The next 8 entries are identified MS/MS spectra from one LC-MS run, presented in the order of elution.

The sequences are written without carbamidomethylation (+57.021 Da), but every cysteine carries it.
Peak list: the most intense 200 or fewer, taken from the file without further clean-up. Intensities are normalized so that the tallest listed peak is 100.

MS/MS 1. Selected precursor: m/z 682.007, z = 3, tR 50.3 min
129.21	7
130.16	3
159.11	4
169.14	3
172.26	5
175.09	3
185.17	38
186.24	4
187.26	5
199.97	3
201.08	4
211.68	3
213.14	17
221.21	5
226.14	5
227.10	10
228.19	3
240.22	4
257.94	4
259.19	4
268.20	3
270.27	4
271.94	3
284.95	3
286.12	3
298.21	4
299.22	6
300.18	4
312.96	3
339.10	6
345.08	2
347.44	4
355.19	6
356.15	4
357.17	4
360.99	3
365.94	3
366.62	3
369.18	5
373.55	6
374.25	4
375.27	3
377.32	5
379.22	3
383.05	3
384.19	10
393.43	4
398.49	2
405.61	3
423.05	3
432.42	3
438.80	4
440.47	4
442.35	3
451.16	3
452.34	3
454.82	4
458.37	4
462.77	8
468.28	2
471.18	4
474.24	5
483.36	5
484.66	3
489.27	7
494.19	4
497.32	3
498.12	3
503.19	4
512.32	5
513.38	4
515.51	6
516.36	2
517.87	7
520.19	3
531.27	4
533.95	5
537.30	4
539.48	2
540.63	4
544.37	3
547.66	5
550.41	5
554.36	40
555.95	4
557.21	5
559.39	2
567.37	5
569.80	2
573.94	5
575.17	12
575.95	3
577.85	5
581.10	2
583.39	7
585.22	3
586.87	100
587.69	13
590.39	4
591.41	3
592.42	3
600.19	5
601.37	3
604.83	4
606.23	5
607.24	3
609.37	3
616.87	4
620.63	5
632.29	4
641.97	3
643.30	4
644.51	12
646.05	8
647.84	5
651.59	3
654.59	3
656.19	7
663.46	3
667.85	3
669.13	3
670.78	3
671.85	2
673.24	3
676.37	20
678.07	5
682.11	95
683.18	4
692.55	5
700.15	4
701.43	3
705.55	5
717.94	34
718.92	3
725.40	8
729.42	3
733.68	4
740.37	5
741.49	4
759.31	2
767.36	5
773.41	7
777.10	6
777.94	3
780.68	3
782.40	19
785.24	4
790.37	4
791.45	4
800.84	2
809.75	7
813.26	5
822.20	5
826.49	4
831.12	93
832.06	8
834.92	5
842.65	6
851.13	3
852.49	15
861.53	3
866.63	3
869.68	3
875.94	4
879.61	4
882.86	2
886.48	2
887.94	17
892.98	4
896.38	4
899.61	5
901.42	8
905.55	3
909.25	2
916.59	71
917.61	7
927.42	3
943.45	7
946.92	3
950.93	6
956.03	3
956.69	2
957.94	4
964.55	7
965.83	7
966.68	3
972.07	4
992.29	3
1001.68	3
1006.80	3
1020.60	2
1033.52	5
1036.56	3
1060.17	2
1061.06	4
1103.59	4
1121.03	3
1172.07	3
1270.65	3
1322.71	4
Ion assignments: y1 +R at 175.09, y11²⁺ at 586.87, y13²⁺ +FD at 717.94, y14²⁺ +E at 782.40, y15²⁺ +P at 831.12, y15³⁺ at 554.36, y16²⁺ +N at 887.94, y17²⁺ +G at 916.59, b2 +LV at 213.14, b3 +G at 270.27, b4 +N at 384.19, a2 at 185.17, y12²⁺ or y18³⁺ at 644.51, parent-H2O³⁺ at 676.37
Peptide: LVGNPEFDPEAEGSSAIRR
Probability correct: 0.99
Lower-ranked matches: nothing close

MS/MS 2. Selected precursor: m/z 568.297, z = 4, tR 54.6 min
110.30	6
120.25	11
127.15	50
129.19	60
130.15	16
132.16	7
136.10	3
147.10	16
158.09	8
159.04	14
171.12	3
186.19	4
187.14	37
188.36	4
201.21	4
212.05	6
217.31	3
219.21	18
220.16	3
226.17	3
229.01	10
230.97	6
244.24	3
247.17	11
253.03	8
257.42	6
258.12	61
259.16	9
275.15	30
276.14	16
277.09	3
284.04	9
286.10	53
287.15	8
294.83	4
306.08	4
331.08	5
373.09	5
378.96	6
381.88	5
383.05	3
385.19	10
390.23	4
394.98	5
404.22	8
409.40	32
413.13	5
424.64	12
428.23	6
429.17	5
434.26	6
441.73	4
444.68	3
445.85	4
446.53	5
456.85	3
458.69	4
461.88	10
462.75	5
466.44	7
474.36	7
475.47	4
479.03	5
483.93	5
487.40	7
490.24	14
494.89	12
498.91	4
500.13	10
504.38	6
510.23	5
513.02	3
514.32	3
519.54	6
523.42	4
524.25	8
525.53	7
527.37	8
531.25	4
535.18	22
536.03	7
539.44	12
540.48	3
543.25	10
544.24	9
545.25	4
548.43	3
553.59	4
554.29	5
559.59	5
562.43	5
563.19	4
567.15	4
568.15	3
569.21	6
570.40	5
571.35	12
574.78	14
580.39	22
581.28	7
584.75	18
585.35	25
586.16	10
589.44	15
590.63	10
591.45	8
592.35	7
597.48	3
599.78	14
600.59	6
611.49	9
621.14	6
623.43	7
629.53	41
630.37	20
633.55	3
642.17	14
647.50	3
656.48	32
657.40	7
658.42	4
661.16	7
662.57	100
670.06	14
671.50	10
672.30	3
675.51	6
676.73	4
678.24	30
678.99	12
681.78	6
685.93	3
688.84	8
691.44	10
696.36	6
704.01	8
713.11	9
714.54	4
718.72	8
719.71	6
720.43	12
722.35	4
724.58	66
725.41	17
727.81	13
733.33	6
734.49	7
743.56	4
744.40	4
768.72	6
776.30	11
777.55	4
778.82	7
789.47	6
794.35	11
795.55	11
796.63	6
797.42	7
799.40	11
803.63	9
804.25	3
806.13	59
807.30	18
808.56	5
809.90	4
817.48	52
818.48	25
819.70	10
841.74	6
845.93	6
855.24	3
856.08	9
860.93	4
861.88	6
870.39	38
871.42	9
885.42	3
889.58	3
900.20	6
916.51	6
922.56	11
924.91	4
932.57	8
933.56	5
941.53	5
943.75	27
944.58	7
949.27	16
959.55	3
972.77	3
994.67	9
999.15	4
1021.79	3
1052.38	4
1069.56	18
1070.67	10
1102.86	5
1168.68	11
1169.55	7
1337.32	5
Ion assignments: y1 +K at 147.10, y2 +K at 275.15, y3 +D at 390.23, y5 +AQ at 589.44, y6 +M at 720.43, y7 +P at 817.48, y7²⁺ at 409.40, y9 +HD at 1069.56, y9²⁺ at 535.18, y10²⁺ +E at 599.78, y11²⁺ +L at 656.48, y12²⁺ +I at 713.11, y14²⁺ +GE at 806.13, y15²⁺ +K at 870.39, y16²⁺ +F at 943.75, y16³⁺ at 629.53, y17³⁺ +V at 662.57, y18³⁺ +W at 724.58, b2 +VW at 286.10, b3 +V at 385.19, b8 at 959.55, b11²⁺ +LEH at 670.06, b12²⁺ +D at 727.81, b13²⁺ +P at 776.30, y1-H2O at 129.19, y5-H2O at 571.35, y7-H2O at 799.40, a2 at 258.12, imm. F at 120.25, imm. W at 159.04, y7 M+1 at 818.48, y9 M+1 at 1070.67
Peptide: VWVFKGEILEHDPMAQDKK
Probability correct: 0.99
Lower-ranked matches: nothing close

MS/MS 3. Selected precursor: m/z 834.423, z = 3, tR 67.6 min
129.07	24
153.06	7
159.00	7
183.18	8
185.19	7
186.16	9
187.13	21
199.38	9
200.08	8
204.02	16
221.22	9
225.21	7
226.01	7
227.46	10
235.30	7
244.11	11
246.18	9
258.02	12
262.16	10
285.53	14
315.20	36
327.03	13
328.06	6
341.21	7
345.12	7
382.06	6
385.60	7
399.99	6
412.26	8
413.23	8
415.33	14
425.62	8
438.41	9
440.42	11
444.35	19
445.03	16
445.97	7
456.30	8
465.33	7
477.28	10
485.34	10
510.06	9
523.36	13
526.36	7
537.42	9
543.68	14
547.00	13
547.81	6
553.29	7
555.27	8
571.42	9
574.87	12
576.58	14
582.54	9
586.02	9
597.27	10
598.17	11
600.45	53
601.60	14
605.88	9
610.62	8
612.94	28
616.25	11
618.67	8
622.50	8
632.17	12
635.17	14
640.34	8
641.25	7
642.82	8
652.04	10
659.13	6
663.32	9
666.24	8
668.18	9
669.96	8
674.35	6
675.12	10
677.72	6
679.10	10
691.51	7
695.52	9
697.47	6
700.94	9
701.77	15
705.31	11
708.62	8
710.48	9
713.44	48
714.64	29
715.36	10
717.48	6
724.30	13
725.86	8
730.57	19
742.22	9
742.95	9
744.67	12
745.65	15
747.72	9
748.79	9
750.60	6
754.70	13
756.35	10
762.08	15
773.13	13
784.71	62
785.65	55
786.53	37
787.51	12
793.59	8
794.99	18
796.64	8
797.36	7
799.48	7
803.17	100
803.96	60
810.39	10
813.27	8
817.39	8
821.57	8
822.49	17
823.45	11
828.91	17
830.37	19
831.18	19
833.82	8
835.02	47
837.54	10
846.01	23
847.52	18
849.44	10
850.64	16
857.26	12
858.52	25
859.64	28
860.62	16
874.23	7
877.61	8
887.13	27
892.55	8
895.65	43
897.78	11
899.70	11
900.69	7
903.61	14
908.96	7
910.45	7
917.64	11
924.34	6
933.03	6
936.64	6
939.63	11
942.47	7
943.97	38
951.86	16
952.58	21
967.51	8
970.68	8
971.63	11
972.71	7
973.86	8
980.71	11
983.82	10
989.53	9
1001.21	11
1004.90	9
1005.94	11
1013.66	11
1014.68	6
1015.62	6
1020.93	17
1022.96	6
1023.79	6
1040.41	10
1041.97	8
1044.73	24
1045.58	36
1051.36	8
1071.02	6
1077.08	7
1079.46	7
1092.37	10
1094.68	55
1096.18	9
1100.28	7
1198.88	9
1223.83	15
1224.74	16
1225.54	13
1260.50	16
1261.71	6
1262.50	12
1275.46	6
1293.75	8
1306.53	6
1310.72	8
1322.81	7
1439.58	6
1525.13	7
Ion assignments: y4 at 444.35, y6 +GV at 600.45, y7 +L at 713.44, y8 +A at 784.71, y9 +I at 897.78, y12 +PND at 1223.83, y13 +S at 1310.72, y18²⁺ at 943.97, y20²⁺ +AM at 1044.73, b2 +DA at 187.13, b3 +Q at 315.20, b5 +VA at 485.34, b6 +M at 616.25, b10²⁺ at 547.00, b14²⁺ at 745.65, b15²⁺ +D at 803.17, b16²⁺ +I at 859.64, y5-NH3 at 526.36, y7-H2O at 695.52, y13-NH3 at 1293.75, y6 M+1 at 601.60, y7 M+1 at 714.64
Peptide: DAQVAMSHHDVSPNDIALGVVIGR
Probability correct: 0.99
Lower-ranked matches: nothing close

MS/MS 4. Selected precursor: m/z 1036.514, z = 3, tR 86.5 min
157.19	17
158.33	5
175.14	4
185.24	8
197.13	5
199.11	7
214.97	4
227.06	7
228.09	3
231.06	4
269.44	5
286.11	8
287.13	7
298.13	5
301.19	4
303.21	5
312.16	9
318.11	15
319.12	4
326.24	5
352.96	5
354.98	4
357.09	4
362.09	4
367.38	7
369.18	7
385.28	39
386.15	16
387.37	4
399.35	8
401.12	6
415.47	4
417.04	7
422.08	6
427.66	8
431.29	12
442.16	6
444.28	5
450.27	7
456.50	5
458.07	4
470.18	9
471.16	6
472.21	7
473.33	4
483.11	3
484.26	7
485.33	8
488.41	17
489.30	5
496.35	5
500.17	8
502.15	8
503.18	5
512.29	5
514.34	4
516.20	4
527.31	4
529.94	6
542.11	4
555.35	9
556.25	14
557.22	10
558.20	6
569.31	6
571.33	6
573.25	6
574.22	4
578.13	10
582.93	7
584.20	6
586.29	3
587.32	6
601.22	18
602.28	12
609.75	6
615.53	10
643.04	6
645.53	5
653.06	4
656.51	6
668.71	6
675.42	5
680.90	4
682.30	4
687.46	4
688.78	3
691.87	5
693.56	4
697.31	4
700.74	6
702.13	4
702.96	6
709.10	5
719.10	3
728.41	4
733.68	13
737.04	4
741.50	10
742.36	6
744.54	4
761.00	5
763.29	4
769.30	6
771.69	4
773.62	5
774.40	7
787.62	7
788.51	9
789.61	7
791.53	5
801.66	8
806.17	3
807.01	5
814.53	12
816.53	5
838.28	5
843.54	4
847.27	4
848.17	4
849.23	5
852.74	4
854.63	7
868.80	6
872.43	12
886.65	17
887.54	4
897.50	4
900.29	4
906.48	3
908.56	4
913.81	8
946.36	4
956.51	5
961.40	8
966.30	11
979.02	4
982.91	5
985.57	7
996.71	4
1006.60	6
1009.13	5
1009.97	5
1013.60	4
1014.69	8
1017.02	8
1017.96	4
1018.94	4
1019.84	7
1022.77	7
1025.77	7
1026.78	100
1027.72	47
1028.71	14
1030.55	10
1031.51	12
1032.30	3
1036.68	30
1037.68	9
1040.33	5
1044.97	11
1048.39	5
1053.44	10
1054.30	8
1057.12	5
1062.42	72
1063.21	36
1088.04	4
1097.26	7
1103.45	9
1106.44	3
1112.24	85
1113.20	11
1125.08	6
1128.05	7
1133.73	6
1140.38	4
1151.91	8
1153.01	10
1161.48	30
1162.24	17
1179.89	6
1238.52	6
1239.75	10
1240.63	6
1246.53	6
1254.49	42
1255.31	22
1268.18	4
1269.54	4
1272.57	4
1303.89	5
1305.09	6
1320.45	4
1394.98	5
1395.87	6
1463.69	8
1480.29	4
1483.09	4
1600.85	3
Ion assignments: y1 +R at 175.14, y3 +PL at 385.28, y7 at 814.53, y9 +SL at 1014.69, y19²⁺ at 1026.78, y20²⁺ +A at 1062.42, y22²⁺ +VV at 1161.48, y23²⁺ +W at 1254.49, b2 +AL at 185.24, b5 +SDD at 502.15, b6 +V at 601.22, b9 +WVV at 985.57, a2 or y1-H2O at 157.19, y14²⁺ or y21³⁺ at 741.50, parent-H2O³⁺ at 1030.55
Peptide: ALSDDVWVVAPETDQSGVSHSLSLNDPLR
Probability correct: 0.99
Lower-ranked matches: nothing close

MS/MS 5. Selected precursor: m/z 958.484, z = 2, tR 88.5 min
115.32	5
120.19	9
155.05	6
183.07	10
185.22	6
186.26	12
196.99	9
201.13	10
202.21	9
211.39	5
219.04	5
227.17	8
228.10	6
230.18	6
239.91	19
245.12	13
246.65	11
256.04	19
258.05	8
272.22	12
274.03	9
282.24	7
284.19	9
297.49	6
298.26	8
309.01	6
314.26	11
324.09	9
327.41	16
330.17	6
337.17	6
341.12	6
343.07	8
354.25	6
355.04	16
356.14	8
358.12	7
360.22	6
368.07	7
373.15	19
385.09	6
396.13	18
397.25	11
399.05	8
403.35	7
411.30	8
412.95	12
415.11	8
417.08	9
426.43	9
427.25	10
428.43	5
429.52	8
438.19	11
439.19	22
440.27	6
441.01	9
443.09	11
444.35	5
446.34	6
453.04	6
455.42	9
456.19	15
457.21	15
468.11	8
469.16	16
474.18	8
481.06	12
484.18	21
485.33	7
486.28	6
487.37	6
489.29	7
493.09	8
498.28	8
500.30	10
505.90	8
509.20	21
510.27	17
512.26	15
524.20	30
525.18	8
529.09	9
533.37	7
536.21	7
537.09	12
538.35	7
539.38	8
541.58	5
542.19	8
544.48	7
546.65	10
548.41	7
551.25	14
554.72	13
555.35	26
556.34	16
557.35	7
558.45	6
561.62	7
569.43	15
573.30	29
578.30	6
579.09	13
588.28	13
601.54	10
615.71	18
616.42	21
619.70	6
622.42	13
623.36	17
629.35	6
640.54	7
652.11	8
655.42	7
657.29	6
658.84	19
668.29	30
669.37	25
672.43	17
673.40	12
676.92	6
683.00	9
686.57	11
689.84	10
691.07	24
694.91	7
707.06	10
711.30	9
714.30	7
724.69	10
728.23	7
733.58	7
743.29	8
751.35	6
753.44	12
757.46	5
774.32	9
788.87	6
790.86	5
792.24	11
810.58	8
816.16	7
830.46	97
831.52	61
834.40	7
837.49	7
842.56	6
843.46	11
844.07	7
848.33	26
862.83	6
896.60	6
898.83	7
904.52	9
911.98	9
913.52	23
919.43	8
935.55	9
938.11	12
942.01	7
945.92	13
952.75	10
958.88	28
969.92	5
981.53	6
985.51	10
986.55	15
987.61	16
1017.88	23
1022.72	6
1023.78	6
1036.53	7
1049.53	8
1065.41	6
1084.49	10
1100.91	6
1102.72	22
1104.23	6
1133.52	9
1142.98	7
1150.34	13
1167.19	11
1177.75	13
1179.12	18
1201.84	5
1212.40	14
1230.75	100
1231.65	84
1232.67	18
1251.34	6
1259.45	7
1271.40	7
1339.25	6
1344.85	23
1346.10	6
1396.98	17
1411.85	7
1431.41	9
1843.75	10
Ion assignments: y2 +VR at 274.03, y6 at 733.58, y7 +P at 830.46, y9 +GV at 986.55, y10 +F at 1133.52, y11 +P at 1230.75, y12²⁺ +L at 672.43, b2 +AE at 201.13, b4 +DG at 373.15, b5 +T at 474.18, b6 +V at 573.30, b10 at 987.61, b2-H2O at 183.07, b3-H2O at 298.26, b4-H2O at 355.04, b5-H2O at 456.19, b6-H2O at 555.35, b7-H2O at 668.29, a5 at 446.34, imm. F at 120.19, y7 M+1 at 831.52, y11 M+1 at 1231.65
Peptide: AEDGTVLPFGVPGELCVR
Probability correct: 0.99
Lower-ranked matches: nothing close

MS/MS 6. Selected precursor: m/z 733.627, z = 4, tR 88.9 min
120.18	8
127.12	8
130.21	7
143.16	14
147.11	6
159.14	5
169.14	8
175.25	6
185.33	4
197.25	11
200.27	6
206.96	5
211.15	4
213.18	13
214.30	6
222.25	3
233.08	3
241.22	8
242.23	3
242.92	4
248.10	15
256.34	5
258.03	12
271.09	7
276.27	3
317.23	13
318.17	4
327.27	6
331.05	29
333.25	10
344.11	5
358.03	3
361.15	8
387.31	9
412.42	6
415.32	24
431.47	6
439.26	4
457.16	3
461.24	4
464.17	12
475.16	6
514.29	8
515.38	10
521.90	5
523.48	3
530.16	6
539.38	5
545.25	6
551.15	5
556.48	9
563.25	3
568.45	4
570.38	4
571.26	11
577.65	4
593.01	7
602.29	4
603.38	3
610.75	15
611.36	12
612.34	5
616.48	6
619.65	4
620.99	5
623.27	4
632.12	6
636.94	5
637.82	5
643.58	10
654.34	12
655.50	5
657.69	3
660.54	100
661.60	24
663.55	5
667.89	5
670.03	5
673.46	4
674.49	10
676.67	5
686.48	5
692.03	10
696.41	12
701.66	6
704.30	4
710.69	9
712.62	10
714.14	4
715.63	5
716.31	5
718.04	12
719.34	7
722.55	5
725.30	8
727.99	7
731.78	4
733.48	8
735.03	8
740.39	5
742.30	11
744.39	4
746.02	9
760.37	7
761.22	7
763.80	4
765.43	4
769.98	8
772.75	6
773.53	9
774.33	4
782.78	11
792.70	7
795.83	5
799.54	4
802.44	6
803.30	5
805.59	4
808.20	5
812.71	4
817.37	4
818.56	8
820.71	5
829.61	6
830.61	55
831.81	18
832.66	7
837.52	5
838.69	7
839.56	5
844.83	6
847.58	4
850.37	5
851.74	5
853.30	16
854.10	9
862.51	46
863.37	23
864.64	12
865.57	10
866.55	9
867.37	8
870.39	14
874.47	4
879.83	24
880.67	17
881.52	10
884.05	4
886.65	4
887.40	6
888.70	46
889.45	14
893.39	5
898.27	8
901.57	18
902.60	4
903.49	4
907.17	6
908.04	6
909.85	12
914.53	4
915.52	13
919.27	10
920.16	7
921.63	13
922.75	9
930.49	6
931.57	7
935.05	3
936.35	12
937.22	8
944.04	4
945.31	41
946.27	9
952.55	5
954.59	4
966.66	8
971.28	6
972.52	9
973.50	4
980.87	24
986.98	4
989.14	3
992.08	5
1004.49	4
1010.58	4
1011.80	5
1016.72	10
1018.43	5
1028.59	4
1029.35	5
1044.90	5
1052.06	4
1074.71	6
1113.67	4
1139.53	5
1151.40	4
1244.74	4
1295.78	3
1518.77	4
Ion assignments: y1 +K at 147.11, y3 +AV at 317.23, y4 +F at 464.17, y6 +PV at 660.54, y6²⁺ at 331.05, y7 +I at 773.53, y7²⁺ at 387.31, y8 +G at 830.61, y9 +A at 901.57, y10 +A at 972.52, b6 at 760.37, b8 +YS at 1010.58, b15²⁺ at 853.30, b16²⁺ +A at 888.70, b17²⁺ +I at 945.31, b18²⁺ +A at 980.87, b6-H2O at 742.30, imm. F at 120.18, y6 M+1 at 661.60, y9 M+1 at 902.60, y10 M+1 at 973.50
Peptide: WVSCNIYSTQDHAAAAIAAAGIPVFAVK
Probability correct: 0.99
Lower-ranked matches: nothing close

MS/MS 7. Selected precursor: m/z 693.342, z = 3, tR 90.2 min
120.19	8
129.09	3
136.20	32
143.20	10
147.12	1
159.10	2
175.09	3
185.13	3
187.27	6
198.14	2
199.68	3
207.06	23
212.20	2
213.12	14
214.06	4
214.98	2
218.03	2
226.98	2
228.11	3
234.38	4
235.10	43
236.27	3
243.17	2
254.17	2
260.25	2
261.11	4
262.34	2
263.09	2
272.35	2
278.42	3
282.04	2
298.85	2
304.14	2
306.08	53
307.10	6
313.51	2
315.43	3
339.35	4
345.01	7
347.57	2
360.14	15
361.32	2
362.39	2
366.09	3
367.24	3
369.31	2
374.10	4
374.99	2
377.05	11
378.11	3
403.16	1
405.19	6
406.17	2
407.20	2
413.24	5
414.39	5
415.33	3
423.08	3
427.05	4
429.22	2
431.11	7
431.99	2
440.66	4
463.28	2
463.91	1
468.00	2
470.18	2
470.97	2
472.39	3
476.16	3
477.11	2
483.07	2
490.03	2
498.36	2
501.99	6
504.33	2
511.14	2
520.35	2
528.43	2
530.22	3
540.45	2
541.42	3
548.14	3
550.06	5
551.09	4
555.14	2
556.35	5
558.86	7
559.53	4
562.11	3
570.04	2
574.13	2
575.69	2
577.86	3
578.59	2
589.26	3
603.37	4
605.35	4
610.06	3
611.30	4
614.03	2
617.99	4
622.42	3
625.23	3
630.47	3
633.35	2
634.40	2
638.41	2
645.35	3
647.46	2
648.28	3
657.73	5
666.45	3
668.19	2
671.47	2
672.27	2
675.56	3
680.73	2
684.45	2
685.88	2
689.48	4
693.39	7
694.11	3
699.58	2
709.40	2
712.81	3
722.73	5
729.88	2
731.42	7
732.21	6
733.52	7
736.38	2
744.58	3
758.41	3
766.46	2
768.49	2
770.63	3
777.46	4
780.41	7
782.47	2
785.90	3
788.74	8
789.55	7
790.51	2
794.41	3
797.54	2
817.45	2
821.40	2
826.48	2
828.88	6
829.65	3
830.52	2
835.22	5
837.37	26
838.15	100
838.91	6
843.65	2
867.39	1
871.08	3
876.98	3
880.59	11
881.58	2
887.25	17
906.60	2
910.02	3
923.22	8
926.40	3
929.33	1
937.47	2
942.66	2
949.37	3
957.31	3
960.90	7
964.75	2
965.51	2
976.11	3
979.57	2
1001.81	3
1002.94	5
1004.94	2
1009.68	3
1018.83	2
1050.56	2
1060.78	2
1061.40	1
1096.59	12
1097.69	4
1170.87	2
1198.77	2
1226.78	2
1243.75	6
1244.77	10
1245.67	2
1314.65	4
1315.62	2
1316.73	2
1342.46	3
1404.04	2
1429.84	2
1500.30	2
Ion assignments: y1 +R at 175.09, y5 at 605.35, y6 +K at 733.52, y7 +F at 880.59, y8 +E at 1009.68, y9 +S at 1096.59, y10 +F at 1243.75, y11 +A at 1314.65, y14²⁺ +PDF at 837.37, y15²⁺ +V at 887.25, b2 +YA at 235.10, b3 +A at 306.08, b4 +V at 405.19, a2 at 207.06, a4 at 377.05, imm. F at 120.19, imm. Y at 136.20, b4 M+1 at 406.17, y7 M+1 at 881.58, y9 M+1 at 1097.69, y11 M+1 at 1315.62
Peptide: YAAVPDFAFSEFKEMVAR
Probability correct: 0.99
Lower-ranked matches: nothing close

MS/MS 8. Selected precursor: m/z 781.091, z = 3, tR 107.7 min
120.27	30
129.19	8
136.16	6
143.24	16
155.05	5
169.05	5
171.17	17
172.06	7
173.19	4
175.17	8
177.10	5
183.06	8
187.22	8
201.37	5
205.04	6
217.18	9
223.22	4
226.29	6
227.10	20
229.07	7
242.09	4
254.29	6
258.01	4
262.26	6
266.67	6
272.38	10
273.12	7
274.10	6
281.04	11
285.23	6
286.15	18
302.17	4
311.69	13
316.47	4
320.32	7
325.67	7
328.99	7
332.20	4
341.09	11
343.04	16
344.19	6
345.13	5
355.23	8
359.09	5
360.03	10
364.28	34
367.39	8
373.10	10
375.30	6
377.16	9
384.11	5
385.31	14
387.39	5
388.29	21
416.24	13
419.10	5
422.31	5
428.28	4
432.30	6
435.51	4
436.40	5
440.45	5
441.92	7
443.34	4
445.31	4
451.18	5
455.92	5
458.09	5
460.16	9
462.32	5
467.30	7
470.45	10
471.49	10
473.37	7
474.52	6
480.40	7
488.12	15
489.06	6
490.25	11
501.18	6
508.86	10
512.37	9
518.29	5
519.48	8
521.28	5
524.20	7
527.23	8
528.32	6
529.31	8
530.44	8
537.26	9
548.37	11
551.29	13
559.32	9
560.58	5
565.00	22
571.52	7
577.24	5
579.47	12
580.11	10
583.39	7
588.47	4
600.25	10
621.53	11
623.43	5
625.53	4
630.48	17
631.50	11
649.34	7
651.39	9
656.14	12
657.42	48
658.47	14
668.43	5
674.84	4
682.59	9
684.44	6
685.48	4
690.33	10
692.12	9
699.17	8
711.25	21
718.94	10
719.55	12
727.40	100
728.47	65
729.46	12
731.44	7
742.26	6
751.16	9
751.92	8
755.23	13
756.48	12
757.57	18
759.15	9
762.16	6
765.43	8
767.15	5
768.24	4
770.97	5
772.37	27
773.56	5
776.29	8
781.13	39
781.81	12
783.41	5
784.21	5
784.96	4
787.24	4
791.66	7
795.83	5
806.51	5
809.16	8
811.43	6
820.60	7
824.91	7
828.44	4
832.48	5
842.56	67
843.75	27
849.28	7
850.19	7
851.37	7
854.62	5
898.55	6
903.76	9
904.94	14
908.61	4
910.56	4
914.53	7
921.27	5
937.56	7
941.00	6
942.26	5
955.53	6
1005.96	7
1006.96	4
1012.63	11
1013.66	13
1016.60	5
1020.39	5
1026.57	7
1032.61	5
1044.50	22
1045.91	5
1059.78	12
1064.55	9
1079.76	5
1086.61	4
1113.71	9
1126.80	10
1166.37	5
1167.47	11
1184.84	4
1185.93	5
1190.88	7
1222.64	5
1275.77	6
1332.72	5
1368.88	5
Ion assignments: y1 +R at 175.17, y3 +TV at 375.30, y4 +L at 488.12, y5 +A at 559.32, y6 +A at 630.48, y7 +P at 727.40, y7²⁺ at 364.28, y8 +D at 842.56, y9 +L at 955.53, y10 +G at 1012.63, y11 +T at 1113.71, b2 +GL at 171.17, b3 +D at 286.15, b4 +G at 343.04, b5 +F at 490.25, b11 at 1044.50, b12²⁺ +I at 579.47, imm. F at 120.27, y4 M+1 at 489.06, y8 M+1 at 843.75
Peptide: GLDGFGPFGPVIATGLDPAALTVR
Probability correct: 0.99
Lower-ranked matches: nothing close

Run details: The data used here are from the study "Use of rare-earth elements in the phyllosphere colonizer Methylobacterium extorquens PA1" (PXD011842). Sampled organism(s): Methylorubrum extorquens PA1. The study examines how rare-earth elements such as La3+ regulate methanol dehydrogenases and other proteins in the phyllosphere bacterium Methylobacterium extorquens PA1. Proteomes of bacteria recovered from Arabidopsis thaliana leaves (in planta) were compared with those of bacteria grown on plates, and La3+-regulated proteins were identified in defined media. Cells lysed in 8 M urea by sonication, reduced with TCEP, alkylated with iodoacetamide, trypsin-digested, C18-desalted; nanoLC on a 50 cm EASY-Spray C18 column, Orbitrap Fusion DDA top-speed with HCD and ion-trap MS2. Conditions of this sample: strain: PA1; material: bacterial cells. The sample was digested using trypsin. Run on Orbitrap Fusion, fragmented with HCD. Fragment masses are of low resolution, good to about 0.5 m/z.